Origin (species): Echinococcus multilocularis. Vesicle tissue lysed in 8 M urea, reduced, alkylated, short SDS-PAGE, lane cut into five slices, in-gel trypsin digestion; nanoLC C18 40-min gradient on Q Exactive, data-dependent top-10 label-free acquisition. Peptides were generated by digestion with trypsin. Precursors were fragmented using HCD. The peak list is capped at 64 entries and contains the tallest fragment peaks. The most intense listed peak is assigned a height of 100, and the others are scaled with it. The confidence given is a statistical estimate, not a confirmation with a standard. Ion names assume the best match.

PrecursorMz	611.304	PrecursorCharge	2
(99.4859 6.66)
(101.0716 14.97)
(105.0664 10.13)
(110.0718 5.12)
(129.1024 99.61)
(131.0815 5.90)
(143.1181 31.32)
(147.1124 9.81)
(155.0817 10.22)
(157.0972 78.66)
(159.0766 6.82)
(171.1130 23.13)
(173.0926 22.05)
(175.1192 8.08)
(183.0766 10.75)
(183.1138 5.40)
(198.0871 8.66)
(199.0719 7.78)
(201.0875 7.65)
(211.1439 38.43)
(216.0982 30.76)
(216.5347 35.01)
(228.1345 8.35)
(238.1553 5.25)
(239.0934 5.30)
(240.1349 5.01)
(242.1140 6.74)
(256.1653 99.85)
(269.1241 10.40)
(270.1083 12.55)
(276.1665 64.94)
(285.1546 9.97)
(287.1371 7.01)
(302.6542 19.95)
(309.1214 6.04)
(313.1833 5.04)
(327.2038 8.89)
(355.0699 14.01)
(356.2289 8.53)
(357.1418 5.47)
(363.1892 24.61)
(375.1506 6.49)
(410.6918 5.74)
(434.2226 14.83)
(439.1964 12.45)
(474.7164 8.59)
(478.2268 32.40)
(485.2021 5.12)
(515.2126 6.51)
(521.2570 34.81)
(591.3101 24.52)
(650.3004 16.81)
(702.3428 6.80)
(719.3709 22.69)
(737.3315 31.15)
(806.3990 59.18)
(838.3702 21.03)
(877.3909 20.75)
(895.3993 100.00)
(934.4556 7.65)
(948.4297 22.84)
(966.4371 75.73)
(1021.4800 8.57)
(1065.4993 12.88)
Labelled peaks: 147.1124: y1, 363.1892: y3, 434.2226: y4, 521.2570: y5, 650.3004: y6, 737.3315: y7, 838.3702: y8, 895.3993: y9, 966.4371: y10, 1065.4993: y11, 157.0972: b2, 256.1653: b3, 327.2038: b4, 410.6918: y8-H2O++, 877.3909: y9-H2O, 439.1964: y9-H2O++, 948.4297: y10-H2O, 474.7164: y10-H2O++, 238.1553: b3-H2O, 129.1024: a2, 131.0815: internal GT-CO, 143.1181: internal VA-CO, 159.0766: internal GT, 171.1130: internal VA, 228.1345: internal VAG, 375.1506: internal GTSE
Leading candidate: GVVAGTSESASEK (99%)
PTMs: none
Chemical formula: C49H84N14O22
Calculated mass: 1220.5885 Da
Cleavages seen: 10 of 12
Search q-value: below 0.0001
Protein match: Microtubule actin cross linking factor 1 (EmuJ_000471500, A0A068Y5P3)
Protein positions: 2846-2858
Taxon: Echinococcus multilocularis
Neutral mass: 1220.593 Da
Residues whose order the peaks leave open: G1-V2, S11-E12
Likely interfering peptide: EASQSQISDTR, charge 2, m/z 611.29; its peaks: 175.1192: y1, 201.0875: b2, 276.1665: y2, 478.2268: y4, 591.3101: y5, 719.3709: y6, 806.3990: y7, 934.4556: y8